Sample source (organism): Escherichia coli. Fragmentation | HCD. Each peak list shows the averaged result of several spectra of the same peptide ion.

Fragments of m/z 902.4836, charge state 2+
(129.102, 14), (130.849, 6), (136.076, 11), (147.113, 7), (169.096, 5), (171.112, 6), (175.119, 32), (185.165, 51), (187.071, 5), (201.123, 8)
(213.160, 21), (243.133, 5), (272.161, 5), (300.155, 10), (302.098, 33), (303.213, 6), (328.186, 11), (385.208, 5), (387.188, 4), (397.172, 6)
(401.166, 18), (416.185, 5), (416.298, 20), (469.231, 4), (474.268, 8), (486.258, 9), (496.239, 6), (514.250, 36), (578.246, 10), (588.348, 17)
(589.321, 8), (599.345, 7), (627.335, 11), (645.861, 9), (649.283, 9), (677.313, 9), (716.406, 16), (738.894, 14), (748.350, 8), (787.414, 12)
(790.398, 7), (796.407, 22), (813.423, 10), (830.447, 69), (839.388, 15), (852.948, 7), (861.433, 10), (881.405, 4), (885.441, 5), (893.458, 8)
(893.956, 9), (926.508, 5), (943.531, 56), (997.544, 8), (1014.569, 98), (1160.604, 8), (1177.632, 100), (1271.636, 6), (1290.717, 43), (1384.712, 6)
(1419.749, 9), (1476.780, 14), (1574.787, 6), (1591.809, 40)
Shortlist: {"VIDGELYAINQGDLKR": "secure"}
PTMs: none; Molecular formula: C79H130N22O26
Ion assignments:
(129.102, 14) [?], (130.849, 6) [?], (136.076, 11) [immonium Y], (147.113, 7) [?], (169.096, 5) [?], (171.112, 6) [?], (175.119, 32) [y1], (185.165, 51) [a2], (187.071, 5) [internal GE], (201.123, 8) [?]
(213.160, 21) [b2], (243.133, 5) [internal EL], (272.161, 5) [?], (300.155, 10) [internal GEL], (302.098, 33) [internal DGE], (303.213, 6) [y2], (328.186, 11) [b3], (385.208, 5) [b4], (387.188, 4) [?], (397.172, 6) [?]
(401.166, 18) [?], (416.185, 5) [?], (416.298, 20) [y3], (469.231, 4) [?], (474.268, 8) [?], (486.258, 9) [a5], (496.239, 6) [b5-H2O], (514.250, 36) [b5], (578.246, 10) [?], (588.348, 17) [y5]
(589.321, 8) [y10^2], (599.345, 7) [a6], (627.335, 11) [b6], (645.861, 9) [y11^2], (649.283, 9) [?], (677.313, 9) [?], (716.406, 16) [y6], (738.894, 14) [y13^2], (748.350, 8) [?], (787.414, 12) [?]
(790.398, 7) [b7], (796.407, 22) [y14^2], (813.423, 10) [y7-NH3], (830.447, 69) [y7], (839.388, 15) [?], (852.948, 7) [y15^2], (861.433, 10) [b8], (881.405, 4) [?], (885.441, 5) [?], (893.458, 8) [?]
(893.956, 9) [?], (926.508, 5) [y8-NH3], (943.531, 56) [y8], (997.544, 8) [y9-NH3], (1014.569, 98) [y9], (1160.604, 8) [y10-NH3], (1177.632, 100) [y10], (1271.636, 6) [?], (1290.717, 43) [y11], (1384.712, 6) [?]
(1419.749, 9) [y12], (1476.780, 14) [y13], (1574.787, 6) [y14-NH3], (1591.809, 40) [y14]